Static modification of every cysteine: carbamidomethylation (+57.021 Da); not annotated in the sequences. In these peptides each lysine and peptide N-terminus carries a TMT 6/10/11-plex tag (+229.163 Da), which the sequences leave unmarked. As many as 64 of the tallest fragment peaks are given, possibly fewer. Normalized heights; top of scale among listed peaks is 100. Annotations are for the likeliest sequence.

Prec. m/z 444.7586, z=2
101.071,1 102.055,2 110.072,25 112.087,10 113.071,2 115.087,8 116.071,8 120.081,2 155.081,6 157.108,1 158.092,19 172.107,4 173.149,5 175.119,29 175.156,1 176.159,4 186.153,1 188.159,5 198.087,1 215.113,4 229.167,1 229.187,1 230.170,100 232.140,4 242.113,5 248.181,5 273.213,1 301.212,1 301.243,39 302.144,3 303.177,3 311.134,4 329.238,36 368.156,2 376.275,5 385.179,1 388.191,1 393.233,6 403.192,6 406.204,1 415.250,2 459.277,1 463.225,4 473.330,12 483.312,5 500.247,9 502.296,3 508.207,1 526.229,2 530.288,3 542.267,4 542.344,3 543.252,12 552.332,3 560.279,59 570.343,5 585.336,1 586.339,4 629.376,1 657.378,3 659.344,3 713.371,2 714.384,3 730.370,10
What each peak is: y1 +R at 175.119, y2 +G at 232.140, y4 +SS at 406.204, y5 +G at 463.225, y6 +P at 560.279, b1 +V at 329.238, b3 +PG at 483.312, b4 +S at 570.343, b5 +S at 657.378, y1-H2O at 157.108, y1-NH3 at 158.092, y2-NH3 at 215.113, y3-NH3 at 302.144, y4-H2O at 388.191, y6-H2O at 542.267, y6-NH3 at 543.252, b4-H2O at 552.332, a1 at 301.243, internal PG at 155.081, internal PGS at 242.113, imm(R-NH3) at 112.087, intact tag at 230.170
Sequence: VPGSSGR
ID confidence: 99%
Explained intensity: 68%
Bond coverage: 6 of 6
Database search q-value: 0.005
Protein's organism: Homo sapiens
Order taken from the database: none

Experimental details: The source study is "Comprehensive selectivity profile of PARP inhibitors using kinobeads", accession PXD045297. The analysed material came from Homo sapiens. Conditions of this sample: material: lysate mix of HEK293, K-562, HepG2 cells and placenta; method: kinobeads pull-down, TMT labelled. Protein cleavage by trypsin.